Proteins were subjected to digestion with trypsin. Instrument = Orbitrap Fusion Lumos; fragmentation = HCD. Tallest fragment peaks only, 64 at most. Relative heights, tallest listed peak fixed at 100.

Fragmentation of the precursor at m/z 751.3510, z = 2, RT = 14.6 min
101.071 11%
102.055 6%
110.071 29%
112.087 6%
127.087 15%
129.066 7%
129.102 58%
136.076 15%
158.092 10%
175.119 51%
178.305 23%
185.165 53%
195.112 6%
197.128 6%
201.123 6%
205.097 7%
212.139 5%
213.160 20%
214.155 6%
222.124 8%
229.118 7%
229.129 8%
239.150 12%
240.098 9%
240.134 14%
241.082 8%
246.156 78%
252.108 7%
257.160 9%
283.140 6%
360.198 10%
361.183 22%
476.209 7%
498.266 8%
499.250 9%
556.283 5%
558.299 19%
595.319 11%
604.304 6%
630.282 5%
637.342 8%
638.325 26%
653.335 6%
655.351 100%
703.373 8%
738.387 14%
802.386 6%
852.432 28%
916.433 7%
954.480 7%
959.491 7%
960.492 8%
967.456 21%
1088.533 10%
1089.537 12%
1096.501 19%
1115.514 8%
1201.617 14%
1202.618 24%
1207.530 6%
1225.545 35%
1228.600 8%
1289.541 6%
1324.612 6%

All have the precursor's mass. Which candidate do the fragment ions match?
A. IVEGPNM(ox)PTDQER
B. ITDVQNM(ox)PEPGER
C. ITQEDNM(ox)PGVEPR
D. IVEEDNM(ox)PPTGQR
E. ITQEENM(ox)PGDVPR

It's D: IVEEDNM(ox)PPTGQR.

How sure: confident
Fragment matches: 655.351 = y6 | 185.165 = a2 | 175.119 = y1 | 1225.545 = y11-CH4SO | 852.432 = y8-CH4SO | 638.325 = y6-NH3 | 967.456 = y9-CH4SO | 213.160 = b2 | 1096.501 = y10-CH4SO | 558.299 = y5 | 738.387 = y7-CH4SO | 101.071 = Imm-Q | 360.198 = y3 | 158.092 = y1-NH3 | 637.342 = y6-H2O | 916.433 = y8 | 112.087 = Imm-R-NH3 | 102.055 = Imm-E | 1324.612 = y12-CH4SO | 802.386 = y7 | 1289.541 = y11